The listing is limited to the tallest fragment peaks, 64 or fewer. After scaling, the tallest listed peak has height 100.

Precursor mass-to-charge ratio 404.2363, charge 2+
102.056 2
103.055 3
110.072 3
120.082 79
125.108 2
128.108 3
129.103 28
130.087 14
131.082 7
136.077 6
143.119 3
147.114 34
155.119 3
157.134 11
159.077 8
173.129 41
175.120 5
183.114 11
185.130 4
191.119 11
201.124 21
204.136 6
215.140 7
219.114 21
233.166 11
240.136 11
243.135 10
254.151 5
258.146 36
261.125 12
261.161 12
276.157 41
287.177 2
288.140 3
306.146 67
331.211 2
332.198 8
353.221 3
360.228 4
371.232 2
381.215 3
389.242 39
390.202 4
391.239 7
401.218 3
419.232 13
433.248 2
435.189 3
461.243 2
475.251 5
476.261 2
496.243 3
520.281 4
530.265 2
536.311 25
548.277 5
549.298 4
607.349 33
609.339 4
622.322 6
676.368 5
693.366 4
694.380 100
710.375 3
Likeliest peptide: ISAFLEK - confident, 99%
Modifications: none
Molecular formula: C38H62N8O11
Matched intensity: 84%
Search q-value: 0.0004
Source protein: Translocase of outer membrane 40 kDa subunit (TOM40, Q5AH14)
Protein positions: 323-329
Precursor neutral mass: 806.458 Da
Order not shown by the fragments: none
Peak labels: 694.380 [y6] | 120.082 [F immonium] | 306.146 [SAF internal] | 276.157 [y2] | 173.129 [a2] | 389.242 [y3] | 258.146 [y2-18] | 147.114 [y1] | 607.349 [y5] | 129.103 [y1-18] | 536.311 [y4] | 219.114 [AF internal] | 201.124 [b2] | 130.087 [y1-17] | 419.232 [b4] | 261.161 [FL internal] | 233.166 [FL-28 internal] | 183.114 [b2-18] | 191.119 [AF-28 internal] | 243.135 [LE internal] | 332.198 [AFL internal] | 159.077 [SA internal] | 131.082 [SA-28 internal] | 215.140 [LE-28 internal] | 391.239 [a4] | 254.151 [b3-18] | 676.368 [y6-18] | 390.202 [FLE internal] | 401.218 [b4-18] | 102.056 [E immonium] | 461.243 [AFLE internal] | 371.232 [y3-18]

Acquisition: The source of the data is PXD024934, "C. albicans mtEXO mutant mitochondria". Sampled organism(s): Candida albicans. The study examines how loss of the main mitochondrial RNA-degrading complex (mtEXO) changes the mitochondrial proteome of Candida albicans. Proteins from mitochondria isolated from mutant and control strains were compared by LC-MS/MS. Conditions of this sample: material: isolated mitochondria; extract: FASP trypsin digest. enzyme=trypsin. The peptide ions were fragmented by HCD; the mass spectrometer was LTQ Orbitrap Elite.